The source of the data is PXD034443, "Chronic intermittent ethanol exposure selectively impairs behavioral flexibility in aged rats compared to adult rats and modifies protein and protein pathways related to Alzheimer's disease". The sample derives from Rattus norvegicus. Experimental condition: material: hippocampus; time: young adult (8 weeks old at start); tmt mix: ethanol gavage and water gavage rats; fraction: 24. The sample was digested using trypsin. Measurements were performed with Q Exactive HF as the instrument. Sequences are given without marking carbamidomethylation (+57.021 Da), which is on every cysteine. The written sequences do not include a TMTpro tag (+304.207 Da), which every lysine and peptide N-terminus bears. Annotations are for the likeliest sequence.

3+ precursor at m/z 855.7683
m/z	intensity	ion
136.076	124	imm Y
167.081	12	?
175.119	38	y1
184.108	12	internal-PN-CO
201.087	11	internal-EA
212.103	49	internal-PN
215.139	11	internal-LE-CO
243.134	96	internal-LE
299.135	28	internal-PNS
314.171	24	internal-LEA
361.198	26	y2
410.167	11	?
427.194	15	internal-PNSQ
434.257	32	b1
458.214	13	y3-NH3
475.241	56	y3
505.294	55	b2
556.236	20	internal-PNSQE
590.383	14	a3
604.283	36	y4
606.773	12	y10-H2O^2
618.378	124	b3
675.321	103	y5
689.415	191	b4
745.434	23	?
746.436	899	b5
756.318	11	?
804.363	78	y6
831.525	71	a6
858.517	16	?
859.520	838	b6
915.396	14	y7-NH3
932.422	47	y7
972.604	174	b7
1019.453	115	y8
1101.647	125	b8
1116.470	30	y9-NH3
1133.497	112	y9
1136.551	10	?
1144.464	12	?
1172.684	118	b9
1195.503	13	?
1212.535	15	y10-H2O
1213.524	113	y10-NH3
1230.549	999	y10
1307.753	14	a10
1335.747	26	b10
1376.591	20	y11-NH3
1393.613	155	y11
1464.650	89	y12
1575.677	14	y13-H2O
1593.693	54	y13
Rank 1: EALAGLLEAYPNSQEAENWR
Reliability: 99%
Next best: n/a
Mods: only the fixed ones | Elemental formula: C107[13C]7H174N28[15N]2O37 | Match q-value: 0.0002 | From protein: Microtubule-actin cross-linking factor 1 (Macf1, D3ZHV2) | Residues: 2462-2481 | Organism: Rattus norvegicus | Observed mass: 2564.283 Da